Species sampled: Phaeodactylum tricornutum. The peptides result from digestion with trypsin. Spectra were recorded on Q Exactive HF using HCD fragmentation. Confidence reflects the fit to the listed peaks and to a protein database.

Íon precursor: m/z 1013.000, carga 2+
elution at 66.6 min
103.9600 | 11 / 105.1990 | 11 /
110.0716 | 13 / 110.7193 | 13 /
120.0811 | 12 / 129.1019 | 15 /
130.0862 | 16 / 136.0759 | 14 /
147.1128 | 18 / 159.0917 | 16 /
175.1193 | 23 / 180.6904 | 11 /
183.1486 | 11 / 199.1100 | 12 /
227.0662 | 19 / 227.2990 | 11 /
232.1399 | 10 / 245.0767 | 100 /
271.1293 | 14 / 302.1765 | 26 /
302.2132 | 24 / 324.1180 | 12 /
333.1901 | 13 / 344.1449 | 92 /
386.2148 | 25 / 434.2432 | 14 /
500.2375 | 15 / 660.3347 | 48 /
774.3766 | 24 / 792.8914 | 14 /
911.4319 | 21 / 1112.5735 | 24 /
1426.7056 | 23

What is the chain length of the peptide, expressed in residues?
Residues: 18.

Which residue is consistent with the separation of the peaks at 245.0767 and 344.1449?
The peaks are 99.0682 apart, matching valine (V) with residue mass 99.0684.

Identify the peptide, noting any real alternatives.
{"EDVVGVDSSIIHNPETWK": "very high"}

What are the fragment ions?
147.1128 is y1 | 333.1901 is y2 | 434.2432 is y3 | 660.3347 is y5 | 774.3766 is y6 | 911.4319 is y7 | 1426.7056 is y12 | 245.0767 is b2 | 344.1449 is b3 | 500.2375 is b5 | 129.1019 is y1-H2O | 130.0862 is y1-NH3 | 227.0662 is b2-H2O | 110.0716 is imm(H) | 159.0917 is imm(W)

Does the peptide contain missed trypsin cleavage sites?
No site was missed.